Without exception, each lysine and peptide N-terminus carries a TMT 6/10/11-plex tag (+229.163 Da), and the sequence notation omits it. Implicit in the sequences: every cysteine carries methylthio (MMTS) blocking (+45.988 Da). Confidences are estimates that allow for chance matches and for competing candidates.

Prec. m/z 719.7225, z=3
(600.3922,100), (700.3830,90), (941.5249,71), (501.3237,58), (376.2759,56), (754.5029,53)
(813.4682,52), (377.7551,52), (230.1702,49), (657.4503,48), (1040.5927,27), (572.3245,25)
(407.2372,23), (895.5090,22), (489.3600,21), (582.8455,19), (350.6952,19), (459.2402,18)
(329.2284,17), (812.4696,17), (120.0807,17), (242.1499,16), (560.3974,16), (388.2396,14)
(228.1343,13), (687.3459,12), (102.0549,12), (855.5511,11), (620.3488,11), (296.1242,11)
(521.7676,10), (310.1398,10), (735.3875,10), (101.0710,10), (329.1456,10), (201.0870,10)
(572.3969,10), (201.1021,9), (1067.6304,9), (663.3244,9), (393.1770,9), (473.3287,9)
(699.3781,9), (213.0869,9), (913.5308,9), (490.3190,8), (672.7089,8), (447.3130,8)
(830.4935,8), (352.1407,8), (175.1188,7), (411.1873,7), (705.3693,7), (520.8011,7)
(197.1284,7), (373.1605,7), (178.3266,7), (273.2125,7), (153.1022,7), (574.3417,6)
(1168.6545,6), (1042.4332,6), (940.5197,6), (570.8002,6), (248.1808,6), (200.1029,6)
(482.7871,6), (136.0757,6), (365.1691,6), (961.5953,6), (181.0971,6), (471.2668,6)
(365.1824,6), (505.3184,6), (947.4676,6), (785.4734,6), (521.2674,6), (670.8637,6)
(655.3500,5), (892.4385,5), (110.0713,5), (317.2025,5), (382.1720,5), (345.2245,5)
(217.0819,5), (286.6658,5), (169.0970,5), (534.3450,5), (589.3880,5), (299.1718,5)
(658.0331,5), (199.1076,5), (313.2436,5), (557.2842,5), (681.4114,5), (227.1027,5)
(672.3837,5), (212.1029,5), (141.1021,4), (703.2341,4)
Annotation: b4 (600.3922), b3 (501.3237), y1 (376.2759), y5 (754.5029), y5^2+ (377.7551), tag ion (230.1702), y4 (657.4503), b7-H3PO4 (895.5090), y2 (489.3600), y9^2+ (582.8455), y4^2+ (329.2284), b6 (812.4696), y3 (560.3974), b2 (388.2396), y6 (855.5511), internal PPD (310.1398), a4 (572.3969), y8 (1067.6304), a3 (473.3287), internal PPDT (411.1873), b1 (317.2025), internal PDT(+79.97)PPD (703.2341)
Leading candidate: SALVPDT(+79.97)PPDTPPALK
Est. probability: 99%
Formula: C89[13C]8H160N19[15N]2O31P; Mass error: -3.7 ppm; Bond coverage: 13 of 15; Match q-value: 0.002; Precursor neutral mass: 2156.146 Da; Termini: one end was not made by the enzyme; Residues whose order the peaks leave open: P5-D6, P9-D10

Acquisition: Organism of origin: Mus musculus. Digest: trypsin. The instrument was Orbitrap Fusion Lumos.